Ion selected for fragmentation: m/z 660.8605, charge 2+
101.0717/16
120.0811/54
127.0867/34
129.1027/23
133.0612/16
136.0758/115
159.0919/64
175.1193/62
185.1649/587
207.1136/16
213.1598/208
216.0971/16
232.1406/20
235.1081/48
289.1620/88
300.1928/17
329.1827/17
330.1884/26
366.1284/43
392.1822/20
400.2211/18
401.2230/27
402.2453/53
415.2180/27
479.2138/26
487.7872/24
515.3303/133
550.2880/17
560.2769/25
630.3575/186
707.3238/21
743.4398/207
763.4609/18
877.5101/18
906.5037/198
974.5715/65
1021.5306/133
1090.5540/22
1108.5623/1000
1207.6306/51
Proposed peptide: LVSDYLDLLGGR [very high]
Molecular formula: C59H97N15O19
Theoretical neutral mass: 1319.7085 Da
Mass error: -1.6 ppm
Matched intensity: 86%
Bond coverage: 11 of 11
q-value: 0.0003
From protein: RNA polymerase sigma-54 factor (rpoN, P49988)
Neutral mass: 1319.706 Da
Identified fragments: 136.0758 [imm Y], 175.1193 [y1], 185.1649 [a2], 213.1598 [b2], 232.1406 [y2], 289.1620 [y3], 300.1928 [b3], 366.1284 [int. SDY], 392.1822 [int. DYL], 402.2453 [y4], 415.2180 [b4], 479.2138 [int. SDYL], 515.3303 [y5], 560.2769 [b5-H2O], 630.3575 [y6], 743.4398 [y7], 906.5037 [y8], 1021.5306 [y9], 1090.5540 [y10-H2O], 1108.5623 [y10], 1207.6306 [y11]

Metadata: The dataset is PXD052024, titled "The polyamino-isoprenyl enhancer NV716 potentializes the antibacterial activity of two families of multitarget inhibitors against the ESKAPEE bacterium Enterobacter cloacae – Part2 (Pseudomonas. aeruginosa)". Sampled organism(s): Pseudomonas aeruginosa BWHPSA046. Experimental condition: strain: PAO1; material: total cell lysate; extract: streptavidin enrichment of desthiobiotin-clicked proteins. Digestion enzyme: trypsin. For these measurements the instrument was Q Exactive Plus. These are deconvoluted peaks, so an ion of higher charge, the precursor included, can appear at its 1+ m/z.